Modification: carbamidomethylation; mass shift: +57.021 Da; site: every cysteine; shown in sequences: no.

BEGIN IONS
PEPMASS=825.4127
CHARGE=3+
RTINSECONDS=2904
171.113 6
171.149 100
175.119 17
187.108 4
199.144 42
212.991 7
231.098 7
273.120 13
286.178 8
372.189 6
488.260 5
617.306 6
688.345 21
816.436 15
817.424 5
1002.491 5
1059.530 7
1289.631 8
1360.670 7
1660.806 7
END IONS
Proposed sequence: VVSGQTEIAQTATEGWKAENAQR
Conf.: 99%
Theoretical neutral mass: 2473.2197 Da
Mass error: -1.4 ppm
Matched intensity: 94%
Cleavages seen: 12 of 22
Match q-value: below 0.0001
Observed mass: 2473.216 Da
Stretches of unproven order: G4-Q5, T6-I8, A9-T11, T13-E14, G15-W16, N20-Q22
Peak assignments: a2 at 171.149; y1 at 175.119; internal VS at 187.108; b2 at 199.144; internal TE at 231.098; internal SGQ at 273.120; b3 at 286.178; internal VSGQ at 372.189; y4 at 488.260; y5 at 617.306; y6 at 688.345; y7 at 816.436; y18^2 at 1002.491; y9 at 1059.530; y11 at 1289.631; y12 at 1360.670; y15 at 1660.806

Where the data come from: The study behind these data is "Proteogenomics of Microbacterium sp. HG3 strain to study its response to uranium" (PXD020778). Source species: Microbacterium sp. Proteins were digested with trypsin. The data come from Q Exactive HF.